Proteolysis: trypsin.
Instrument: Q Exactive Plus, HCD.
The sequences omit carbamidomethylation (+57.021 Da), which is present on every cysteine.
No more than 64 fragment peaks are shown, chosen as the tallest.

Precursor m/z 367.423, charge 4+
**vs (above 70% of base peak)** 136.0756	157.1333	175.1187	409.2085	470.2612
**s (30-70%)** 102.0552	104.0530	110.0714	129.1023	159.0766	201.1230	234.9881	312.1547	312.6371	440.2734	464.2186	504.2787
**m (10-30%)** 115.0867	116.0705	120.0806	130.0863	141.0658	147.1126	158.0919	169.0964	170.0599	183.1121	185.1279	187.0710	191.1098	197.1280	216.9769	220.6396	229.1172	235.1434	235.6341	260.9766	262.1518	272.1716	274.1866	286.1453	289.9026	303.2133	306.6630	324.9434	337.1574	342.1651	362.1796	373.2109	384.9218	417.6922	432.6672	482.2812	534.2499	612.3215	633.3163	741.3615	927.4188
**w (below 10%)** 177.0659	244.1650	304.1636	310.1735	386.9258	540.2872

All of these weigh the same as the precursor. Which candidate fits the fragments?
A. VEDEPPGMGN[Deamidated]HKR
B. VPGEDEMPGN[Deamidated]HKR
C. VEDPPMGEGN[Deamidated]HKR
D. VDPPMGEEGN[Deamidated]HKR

The answer is VDPPMGEEGN[Deamidated]HKR, option D.

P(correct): 0.98
Peak assignments: 175.1187 y1 +R, 303.2133 y2 +K, 440.2734 y3 +H, 220.6396 y3(2+), 612.3215 y5 +GN[Deamidated], 306.6630 y5(2+), 741.3615 y6 +E, 927.4188 y8 +GE, 464.2186 y8(2+), 312.1547 b3 +VDP, 409.2085 b4 +P, 158.0919 y1-17, 362.1796 y6-18(2+), 102.0552 imm E, 104.0530 imm M, 110.0714 imm H